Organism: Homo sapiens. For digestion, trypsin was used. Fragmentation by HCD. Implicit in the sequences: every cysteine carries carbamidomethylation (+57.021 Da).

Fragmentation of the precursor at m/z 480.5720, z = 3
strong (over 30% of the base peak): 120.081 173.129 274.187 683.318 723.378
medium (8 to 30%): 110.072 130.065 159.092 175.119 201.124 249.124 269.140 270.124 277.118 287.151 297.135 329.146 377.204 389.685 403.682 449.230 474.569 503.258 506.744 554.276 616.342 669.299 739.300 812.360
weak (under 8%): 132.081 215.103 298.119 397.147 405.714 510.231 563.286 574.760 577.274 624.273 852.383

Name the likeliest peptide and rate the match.
QWLN[Deamidated]SGHINDVR [0.99]

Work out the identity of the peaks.
175.119 [y1] | 274.187 [y2] | 503.258 [y4] | 616.342 [y5] | 377.204 [y6++] | 405.714 [y7++] | 449.230 [y8++] | 506.744 [y9++] | 563.286 [y10++] | 554.276 [y10-H2O++] | 297.135 [b2-H2O] | 298.119 [b2-NH3] | 669.299 [b6-H2O] | 403.682 [b7-H2O++] | 574.760 [b10-H2O++] | 287.151 [a2] | 474.569 [p-H2O+++] | 215.103 [DV internal] | 329.146 [NDV internal] | 397.147 [N[Deamidated]SGH internal] | 110.072 [immonium H] | 159.092 [immonium W]

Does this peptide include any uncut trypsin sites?
Missed sites: 0.

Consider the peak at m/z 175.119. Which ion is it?
m/z 175.119 is assigned as y1, that is, the last residue (R), charge 1+.

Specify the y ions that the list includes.
y1, y2, y4, y5, y6, y7, y8, y9 and y10.

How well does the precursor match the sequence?
The calculated value is m/z 480.5724, and the resulting error is -0.8 ppm.